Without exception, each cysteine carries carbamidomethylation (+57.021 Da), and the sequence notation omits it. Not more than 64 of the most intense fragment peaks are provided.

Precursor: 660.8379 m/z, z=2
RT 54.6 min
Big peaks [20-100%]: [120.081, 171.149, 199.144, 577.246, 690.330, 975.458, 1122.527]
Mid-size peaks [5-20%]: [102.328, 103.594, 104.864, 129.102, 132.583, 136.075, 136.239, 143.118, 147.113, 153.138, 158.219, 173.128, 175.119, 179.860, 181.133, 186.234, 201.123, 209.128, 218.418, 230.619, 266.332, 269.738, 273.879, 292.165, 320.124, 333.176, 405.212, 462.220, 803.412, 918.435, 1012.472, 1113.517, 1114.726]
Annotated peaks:
147.113: y1
333.176: y3
462.220: y4
577.246: y5
690.330: y6
803.412: y7
918.435: y8
975.458: y9
1122.527: y10
199.144: b2
129.102: y1-H2O
181.133: b2-H2O
171.149: a2
320.124: internal-FGD
120.081: imm F
Rank 1: VVFGDILDEEGK 0.99
Mods: none
Molecular formula: C59H93N13O21
Calculated monoisotopic mass: 1319.6609 Da
Precursor mass error: +0.3 ppm
Share of listed intensity explained: 70%
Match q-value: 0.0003
From protein: 3-alpha-(or 20-beta)-hydroxysteroid dehydrogenase (fabG3, P9WGT1)
Location: 34-45
Protein's organism: Mycobacterium tuberculosis
Stretches of unproven order: E10-G11

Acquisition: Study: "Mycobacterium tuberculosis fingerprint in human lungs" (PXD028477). The study covers Homo sapiens and Mycobacterium tuberculosis H37Rv. The sample: material: exhaled breath condensate; extract: total protein, trypsin digest. The protease used was trypsin. Source instrument: Q Exactive HF-X.